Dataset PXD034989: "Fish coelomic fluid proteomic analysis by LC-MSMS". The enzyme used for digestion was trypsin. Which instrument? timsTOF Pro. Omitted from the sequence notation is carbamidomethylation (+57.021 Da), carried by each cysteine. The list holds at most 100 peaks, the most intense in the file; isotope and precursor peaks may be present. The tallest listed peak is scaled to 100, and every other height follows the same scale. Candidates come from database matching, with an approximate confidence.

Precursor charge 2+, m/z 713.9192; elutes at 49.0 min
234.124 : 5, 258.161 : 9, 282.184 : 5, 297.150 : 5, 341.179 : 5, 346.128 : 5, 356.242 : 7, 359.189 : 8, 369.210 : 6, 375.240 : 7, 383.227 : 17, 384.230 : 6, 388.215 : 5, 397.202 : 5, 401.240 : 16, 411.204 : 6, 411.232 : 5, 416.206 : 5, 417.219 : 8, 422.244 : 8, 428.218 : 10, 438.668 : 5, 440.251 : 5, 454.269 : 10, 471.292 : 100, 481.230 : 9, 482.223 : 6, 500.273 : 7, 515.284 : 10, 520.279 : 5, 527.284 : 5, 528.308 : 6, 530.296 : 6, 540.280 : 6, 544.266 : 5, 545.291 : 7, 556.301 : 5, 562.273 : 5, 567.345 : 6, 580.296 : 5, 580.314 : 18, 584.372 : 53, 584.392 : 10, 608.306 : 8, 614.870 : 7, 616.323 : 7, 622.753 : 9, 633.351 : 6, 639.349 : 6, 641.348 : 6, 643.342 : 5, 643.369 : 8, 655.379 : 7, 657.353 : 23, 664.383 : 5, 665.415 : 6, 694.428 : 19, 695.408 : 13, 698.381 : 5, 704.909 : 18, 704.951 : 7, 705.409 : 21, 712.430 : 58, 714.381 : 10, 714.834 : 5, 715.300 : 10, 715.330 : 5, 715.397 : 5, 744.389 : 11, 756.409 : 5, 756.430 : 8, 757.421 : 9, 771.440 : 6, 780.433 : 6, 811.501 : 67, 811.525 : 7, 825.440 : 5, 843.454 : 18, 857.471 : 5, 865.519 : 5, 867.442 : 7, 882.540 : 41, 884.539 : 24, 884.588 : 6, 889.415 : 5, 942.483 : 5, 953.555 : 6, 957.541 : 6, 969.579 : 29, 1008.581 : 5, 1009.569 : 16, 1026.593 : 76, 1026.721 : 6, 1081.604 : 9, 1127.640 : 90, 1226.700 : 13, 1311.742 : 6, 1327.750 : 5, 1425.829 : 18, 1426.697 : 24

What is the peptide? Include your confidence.
VTVTGSAVQLPVQK
Certainty: confident, 99%

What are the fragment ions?
b3-H2O = 282.184 | int. TVTG = 359.189 | b4-H2O = 383.227 | b4-H2O M+1 = 384.230 | b4 = 401.240 | b5-H2O = 440.251 | y4-NH3 = 454.269 | y4 = 471.292 | b6-H2O = 527.284 | b6 = 545.291 | y5-NH3 = 567.345 | y5 = 584.372 | b7 = 616.323 | y13-H2O++ = 655.379 | y13++ = 664.383 | y6-NH3 = 695.408 | prec-H2O++ = 704.909 | prec-NH3++ = 705.409 | y7 = 811.501 | b9-H2O = 825.440 | b9 = 843.454 | y8-NH3 = 865.519 | y8 = 882.540 | y9 = 969.579 | y10-H2O = 1008.581 | y10-NH3 = 1009.569 | y10 = 1026.593 | y11 = 1127.640 | y12 = 1226.700 | y13 = 1327.750